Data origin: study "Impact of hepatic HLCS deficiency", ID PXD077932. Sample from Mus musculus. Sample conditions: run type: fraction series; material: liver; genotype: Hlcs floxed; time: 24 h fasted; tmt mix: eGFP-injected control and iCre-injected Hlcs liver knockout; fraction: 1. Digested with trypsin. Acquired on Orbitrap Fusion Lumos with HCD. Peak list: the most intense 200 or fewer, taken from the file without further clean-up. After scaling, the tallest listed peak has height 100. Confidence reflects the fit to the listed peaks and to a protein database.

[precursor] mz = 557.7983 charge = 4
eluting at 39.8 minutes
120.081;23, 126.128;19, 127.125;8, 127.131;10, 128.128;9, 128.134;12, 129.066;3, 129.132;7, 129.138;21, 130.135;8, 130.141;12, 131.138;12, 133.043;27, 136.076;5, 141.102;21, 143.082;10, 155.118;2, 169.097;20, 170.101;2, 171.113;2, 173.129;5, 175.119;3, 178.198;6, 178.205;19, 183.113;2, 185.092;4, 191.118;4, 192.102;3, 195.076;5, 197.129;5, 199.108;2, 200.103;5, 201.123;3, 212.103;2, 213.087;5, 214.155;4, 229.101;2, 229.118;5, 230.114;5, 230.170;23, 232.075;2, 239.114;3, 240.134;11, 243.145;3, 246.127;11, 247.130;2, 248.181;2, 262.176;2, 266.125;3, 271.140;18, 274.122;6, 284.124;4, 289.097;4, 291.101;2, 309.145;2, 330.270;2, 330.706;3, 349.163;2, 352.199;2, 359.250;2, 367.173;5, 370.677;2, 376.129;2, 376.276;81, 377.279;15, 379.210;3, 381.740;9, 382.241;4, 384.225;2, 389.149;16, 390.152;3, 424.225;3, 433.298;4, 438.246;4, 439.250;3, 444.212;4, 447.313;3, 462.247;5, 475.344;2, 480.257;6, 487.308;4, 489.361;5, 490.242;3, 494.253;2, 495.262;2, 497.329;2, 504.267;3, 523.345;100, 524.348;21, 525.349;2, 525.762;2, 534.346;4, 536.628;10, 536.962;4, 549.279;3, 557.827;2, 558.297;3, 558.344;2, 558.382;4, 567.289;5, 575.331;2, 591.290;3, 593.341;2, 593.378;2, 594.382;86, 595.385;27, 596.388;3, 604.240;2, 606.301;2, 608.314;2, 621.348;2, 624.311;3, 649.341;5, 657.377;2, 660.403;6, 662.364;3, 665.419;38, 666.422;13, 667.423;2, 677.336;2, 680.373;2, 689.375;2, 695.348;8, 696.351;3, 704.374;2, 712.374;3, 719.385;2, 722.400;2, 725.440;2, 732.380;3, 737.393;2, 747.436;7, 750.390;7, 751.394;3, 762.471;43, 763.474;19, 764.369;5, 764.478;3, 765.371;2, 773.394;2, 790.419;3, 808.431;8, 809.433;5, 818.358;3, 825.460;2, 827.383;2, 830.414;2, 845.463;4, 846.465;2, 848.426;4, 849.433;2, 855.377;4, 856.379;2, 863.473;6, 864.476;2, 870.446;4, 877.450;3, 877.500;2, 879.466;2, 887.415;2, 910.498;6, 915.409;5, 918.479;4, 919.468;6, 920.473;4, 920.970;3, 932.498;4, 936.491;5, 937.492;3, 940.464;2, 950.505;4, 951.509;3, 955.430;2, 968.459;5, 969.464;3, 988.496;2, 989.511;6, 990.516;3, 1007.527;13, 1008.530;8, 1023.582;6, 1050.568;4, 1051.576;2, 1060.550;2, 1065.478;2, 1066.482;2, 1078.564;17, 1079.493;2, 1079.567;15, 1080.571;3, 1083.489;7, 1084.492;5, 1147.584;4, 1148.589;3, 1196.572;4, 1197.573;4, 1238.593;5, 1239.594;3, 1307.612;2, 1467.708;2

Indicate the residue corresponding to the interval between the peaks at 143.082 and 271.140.
The distance between the peaks is 128.058, which fits the residue mass of glutamine (Q), 128.059.

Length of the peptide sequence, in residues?
The peptide is 20 residues long.

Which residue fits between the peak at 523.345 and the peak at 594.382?
A difference of 71.037 is observed; it matches alanine (A), residue mass 71.037.

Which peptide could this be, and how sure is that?
AAQIGAHTLSGAC[Carbamidomethyl]LDPAAFK[TMT6plex]
Conf.: 99%

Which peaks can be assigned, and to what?
523.345  y2
594.382  y3
376.276  y1
762.471  y5
665.419  y4
133.043  Imm-C(cam)
595.385  y3 isotope
120.081  Imm-F
230.170  intact tag
524.348  y2 isotope
141.102  int(PA-CO)
129.138  reporter ion
169.097  int(PA)
126.128  reporter ion
763.474  y5 isotope
271.140  b3
1078.564  b12
389.149  int(C[Carbamidomethyl]LD)
1079.567  b12 isotope
377.279  y1 isotope
666.422  y4 isotope
1007.527  b11
128.134  reporter ion
131.138  reporter ion
130.141  reporter ion
246.127  int(C[Carbamidomethyl]L-CO)
240.134  int(PAA)
127.131  reporter ion
143.082  b2
381.740  y5++
128.128  reporter ion
130.135  reporter ion
1008.530  b11 isotope
127.125  reporter ion
750.390  b8
129.132  reporter ion
989.511  b11-H2O
274.122  int(C[Carbamidomethyl]L)
863.473  b9
649.341  b7
200.103  int(AQ)
1238.593  b13
229.118  int(LD)
213.087  int(DP)
173.129  int(LS-CO)
367.173  int(GAHT)
950.505  b10
185.092  int(DP-CO)
284.124  int(DPA)
845.463  b9-H2O
1050.568  a12
382.241  y5++ isotope
932.498  b10-H2O
289.097  int(GAC[Carbamidomethyl])
390.152  int(C[Carbamidomethyl]LD) isotope
990.516  b11-H2O isotope
266.125  int(GAH)
239.114  int(HT)
596.388  y3 2nd isotope
201.123  int(LS)
732.380  b8-H2O
951.509  b10 isotope
129.066  int(GA)
751.394  b8 isotope
1080.571  b12 2nd isotope
790.419  y13++
504.267  b11++
764.478  y5 2nd isotope
379.210  int(IGAH)
243.145  a3
1239.594  b13 isotope
1060.550  b12-H2O
262.176  y2++
384.225  b4
846.465  b9-H2O isotope
171.113  int(IG)
864.476  b9 isotope
359.250  y1-NH3
183.113  int(LS-H2O)
877.500  y6
247.130  int(C[Carbamidomethyl]L-CO) isotope
621.348  a7
232.075  int(AC[Carbamidomethyl])
170.101  int(PA) isotope
352.199  int(HTL)
667.423  y4 2nd isotope
376.129  int(SGAC[Carbamidomethyl])
525.349  y2 2nd isotope
1051.576  a12 isotope
722.400  a8

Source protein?
Electron transfer flavoprotein-ubiquinone oxidoreductase, mitochondrial (Etfdh, Q921G7), residues 105 to 124.

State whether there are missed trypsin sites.
No.